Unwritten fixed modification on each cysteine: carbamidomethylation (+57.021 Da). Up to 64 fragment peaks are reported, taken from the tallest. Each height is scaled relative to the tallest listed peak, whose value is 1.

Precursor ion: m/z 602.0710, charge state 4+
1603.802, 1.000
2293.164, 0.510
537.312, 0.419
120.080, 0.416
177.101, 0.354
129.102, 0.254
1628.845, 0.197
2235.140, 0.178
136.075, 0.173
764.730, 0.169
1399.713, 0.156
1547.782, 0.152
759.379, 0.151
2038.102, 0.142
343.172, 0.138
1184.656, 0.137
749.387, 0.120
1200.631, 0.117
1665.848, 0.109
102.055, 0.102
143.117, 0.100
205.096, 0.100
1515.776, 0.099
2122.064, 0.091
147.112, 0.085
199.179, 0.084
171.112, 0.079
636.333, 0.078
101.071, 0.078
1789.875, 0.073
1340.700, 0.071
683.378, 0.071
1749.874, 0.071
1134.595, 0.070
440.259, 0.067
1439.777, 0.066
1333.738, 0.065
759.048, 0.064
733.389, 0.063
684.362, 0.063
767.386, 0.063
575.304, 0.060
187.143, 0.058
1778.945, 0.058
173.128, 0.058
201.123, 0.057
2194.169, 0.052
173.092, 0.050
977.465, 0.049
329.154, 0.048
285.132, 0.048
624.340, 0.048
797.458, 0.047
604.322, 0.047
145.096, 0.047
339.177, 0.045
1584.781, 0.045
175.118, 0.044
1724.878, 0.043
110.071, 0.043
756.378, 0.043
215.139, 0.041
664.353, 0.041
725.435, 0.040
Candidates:
1. LGLERNPQSYLYLVK(+68.03)GQCAK, 30%
Assignments: 101.071: immonium Q; 102.055: immonium E; 129.102: y1-18; 136.075: immonium Y; 143.117: a2; 147.112: y1; 171.112: b2; 201.123: y2-17; 624.340: y10^2; 636.333: b11^2; 683.378: b6; 749.387: y12^2; 759.379: y6; 764.730: y19^3; 1134.595: y9; 2122.064: y17; 2235.140: y18

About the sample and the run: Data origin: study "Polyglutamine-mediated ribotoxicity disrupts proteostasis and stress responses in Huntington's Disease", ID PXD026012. Species listed for the study: Homo sapiens and Mus musculus. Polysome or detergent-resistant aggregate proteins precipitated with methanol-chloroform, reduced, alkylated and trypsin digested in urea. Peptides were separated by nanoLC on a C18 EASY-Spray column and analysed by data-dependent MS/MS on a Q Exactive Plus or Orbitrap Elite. Protease: trypsin. Note that fragments of known charge are reported as if singly charged.